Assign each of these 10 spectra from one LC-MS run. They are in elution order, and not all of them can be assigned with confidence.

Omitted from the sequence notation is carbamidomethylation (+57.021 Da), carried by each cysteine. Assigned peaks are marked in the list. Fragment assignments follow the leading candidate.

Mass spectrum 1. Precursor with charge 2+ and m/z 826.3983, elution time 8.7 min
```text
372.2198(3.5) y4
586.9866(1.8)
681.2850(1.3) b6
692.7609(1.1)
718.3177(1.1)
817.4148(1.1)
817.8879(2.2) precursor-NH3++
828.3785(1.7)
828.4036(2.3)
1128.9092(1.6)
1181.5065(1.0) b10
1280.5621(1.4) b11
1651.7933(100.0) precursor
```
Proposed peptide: GEHEEVKDQEVPAGK (0.60); or other (0.40)

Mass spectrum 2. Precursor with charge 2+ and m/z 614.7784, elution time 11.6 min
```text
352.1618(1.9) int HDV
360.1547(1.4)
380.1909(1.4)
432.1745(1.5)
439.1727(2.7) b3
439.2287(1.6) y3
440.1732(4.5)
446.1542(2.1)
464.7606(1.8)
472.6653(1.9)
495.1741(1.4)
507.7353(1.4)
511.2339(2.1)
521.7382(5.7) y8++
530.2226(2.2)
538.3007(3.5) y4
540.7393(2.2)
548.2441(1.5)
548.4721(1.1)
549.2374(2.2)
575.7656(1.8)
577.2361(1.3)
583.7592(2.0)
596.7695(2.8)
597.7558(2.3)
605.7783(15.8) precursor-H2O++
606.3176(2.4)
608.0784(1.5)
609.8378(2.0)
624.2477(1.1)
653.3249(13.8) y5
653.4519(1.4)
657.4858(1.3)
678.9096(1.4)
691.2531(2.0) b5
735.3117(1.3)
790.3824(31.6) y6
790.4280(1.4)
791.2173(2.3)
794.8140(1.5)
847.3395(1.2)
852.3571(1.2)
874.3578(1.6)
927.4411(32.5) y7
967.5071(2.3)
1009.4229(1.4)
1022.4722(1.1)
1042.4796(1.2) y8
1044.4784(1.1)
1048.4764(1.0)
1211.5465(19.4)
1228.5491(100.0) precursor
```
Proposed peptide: WDHHDVTYR (0.99)
Precursor error: +0.1 ppm | Explained intensity: 71%

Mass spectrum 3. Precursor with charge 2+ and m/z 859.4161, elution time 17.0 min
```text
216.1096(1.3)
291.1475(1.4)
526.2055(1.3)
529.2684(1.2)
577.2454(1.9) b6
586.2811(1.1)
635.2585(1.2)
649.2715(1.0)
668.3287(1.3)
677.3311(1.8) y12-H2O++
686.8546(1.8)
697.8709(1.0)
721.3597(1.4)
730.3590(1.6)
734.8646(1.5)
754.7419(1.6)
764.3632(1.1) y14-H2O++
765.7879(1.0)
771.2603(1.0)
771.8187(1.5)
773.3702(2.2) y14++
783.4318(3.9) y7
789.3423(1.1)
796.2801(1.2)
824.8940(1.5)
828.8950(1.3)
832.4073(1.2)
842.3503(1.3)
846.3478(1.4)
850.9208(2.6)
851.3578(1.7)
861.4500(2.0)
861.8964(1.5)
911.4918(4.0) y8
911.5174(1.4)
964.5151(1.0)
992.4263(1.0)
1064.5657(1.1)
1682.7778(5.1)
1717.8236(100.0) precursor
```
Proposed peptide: ATSSETTEQGLESLHK (0.90)
Precursor error: +0.6 ppm | Explained intensity: 70%

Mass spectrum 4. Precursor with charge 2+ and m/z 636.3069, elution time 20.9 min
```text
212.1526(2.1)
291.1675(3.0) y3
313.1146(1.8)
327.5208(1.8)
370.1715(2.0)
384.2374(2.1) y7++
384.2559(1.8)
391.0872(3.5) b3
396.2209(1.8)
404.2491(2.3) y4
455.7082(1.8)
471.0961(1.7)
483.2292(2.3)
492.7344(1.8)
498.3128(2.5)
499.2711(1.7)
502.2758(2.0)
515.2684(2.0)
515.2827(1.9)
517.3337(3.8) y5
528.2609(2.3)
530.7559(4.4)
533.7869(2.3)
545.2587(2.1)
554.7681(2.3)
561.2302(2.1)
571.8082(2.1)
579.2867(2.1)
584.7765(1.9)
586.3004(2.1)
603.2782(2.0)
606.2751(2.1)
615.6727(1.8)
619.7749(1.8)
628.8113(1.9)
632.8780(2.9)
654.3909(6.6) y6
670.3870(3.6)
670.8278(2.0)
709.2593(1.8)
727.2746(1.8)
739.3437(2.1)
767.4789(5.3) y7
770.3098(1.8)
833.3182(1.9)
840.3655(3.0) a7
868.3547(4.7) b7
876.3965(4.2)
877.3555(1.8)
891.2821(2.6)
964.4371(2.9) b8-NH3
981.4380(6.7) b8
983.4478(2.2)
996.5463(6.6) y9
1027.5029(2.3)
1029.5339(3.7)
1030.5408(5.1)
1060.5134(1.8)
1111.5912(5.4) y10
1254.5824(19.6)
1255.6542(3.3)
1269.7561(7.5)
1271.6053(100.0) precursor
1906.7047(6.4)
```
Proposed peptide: CDDNLHLLGSK (0.99)
Precursor error: +1.3 ppm | Explained intensity: 53%

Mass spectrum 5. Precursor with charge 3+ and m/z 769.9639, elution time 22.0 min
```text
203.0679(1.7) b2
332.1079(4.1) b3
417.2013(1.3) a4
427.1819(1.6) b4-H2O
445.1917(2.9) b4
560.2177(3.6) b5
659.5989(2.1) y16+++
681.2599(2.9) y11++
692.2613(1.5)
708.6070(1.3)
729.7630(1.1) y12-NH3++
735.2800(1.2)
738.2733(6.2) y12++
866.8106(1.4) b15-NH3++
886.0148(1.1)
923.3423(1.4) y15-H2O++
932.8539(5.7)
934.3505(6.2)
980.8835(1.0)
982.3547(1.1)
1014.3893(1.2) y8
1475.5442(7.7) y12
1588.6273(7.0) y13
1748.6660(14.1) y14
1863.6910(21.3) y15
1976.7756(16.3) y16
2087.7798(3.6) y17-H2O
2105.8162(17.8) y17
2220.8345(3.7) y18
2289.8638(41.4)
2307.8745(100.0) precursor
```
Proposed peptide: SDELDCLNSMEGCTHHCDK (0.99)
Precursor error: +1.7 ppm | Explained intensity: 79%

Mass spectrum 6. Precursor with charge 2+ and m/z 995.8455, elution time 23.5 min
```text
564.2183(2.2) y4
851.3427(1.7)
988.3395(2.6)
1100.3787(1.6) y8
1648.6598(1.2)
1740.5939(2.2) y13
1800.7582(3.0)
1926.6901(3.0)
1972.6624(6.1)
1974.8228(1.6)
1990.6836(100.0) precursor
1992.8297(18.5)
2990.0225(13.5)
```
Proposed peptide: YSGM[Oxidation]FCECDNFNCDR (0.60); or other (0.40)

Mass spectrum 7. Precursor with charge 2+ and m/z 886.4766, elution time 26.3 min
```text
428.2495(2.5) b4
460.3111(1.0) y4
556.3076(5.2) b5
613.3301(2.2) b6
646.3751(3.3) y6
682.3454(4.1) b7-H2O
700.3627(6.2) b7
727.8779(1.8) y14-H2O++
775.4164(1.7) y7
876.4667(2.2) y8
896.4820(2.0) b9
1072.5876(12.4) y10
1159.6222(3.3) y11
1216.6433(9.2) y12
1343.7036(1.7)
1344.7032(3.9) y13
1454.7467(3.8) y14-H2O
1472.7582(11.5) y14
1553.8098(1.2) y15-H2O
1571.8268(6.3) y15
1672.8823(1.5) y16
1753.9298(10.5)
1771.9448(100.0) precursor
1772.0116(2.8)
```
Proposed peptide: VTVQQGSPVTEGEVTLK (0.99)
Precursor error: +1.3 ppm | Explained intensity: 93%

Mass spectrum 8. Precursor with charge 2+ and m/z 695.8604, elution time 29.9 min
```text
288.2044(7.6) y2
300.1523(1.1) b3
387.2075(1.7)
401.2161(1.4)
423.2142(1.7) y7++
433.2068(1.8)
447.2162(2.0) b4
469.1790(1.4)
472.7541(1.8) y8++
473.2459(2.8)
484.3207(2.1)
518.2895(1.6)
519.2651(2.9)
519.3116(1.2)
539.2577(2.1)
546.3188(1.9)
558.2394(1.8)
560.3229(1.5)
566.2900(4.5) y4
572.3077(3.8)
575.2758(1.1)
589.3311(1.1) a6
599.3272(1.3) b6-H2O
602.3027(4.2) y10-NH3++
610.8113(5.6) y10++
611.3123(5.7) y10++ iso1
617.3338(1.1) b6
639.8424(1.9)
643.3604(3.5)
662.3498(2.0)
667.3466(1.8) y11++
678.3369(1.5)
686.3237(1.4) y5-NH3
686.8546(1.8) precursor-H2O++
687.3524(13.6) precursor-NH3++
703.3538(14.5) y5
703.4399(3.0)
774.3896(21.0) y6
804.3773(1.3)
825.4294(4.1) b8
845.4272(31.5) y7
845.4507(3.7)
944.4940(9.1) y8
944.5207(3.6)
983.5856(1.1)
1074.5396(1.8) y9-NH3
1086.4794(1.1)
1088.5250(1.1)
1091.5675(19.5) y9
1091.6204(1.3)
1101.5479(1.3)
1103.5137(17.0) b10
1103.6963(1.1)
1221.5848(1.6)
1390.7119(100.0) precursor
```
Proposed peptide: GLEFVAAHYDIR (0.99)
Precursor error: +1.5 ppm | Explained intensity: 83%

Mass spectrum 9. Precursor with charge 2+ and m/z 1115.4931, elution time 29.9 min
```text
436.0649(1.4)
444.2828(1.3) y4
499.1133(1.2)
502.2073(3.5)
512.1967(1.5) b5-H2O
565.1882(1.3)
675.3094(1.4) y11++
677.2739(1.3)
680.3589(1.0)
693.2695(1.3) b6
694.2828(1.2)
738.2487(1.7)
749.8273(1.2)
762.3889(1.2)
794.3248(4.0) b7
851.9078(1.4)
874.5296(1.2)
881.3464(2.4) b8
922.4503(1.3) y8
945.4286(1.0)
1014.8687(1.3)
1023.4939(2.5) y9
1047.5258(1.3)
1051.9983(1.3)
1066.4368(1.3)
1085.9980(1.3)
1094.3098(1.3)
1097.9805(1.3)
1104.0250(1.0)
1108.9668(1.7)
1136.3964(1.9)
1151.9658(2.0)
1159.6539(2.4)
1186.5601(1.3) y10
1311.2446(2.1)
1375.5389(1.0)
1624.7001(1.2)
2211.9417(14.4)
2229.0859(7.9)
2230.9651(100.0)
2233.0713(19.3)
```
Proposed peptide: EEEAAYTSYYTEADYPVTK (0.90)
Precursor error: +3.5 ppm | Explained intensity: 9%

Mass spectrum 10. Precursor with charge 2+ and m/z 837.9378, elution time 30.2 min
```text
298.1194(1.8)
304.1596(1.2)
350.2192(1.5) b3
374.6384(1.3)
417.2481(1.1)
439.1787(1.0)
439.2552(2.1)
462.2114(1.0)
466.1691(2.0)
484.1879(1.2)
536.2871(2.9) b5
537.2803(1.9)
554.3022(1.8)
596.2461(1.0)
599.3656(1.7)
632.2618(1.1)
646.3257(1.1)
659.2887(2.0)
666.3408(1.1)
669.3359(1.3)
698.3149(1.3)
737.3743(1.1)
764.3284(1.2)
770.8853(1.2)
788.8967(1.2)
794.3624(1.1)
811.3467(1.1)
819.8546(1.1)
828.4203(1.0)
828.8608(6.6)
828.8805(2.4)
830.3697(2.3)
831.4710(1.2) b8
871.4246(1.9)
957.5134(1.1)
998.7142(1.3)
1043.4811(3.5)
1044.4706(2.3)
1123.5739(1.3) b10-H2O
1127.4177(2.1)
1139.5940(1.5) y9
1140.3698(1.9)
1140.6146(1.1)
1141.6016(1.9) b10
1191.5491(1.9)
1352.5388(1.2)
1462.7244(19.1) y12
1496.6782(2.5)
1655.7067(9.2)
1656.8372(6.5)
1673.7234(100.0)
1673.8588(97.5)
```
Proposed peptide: VLHGEPVVFYCLNK (0.90)
Precursor error: +0.7 ppm | Explained intensity: 9%

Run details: The sample: organism: Oncorhynchus mykiss. The digestion used trypsin. Spectra from timsTOF Pro.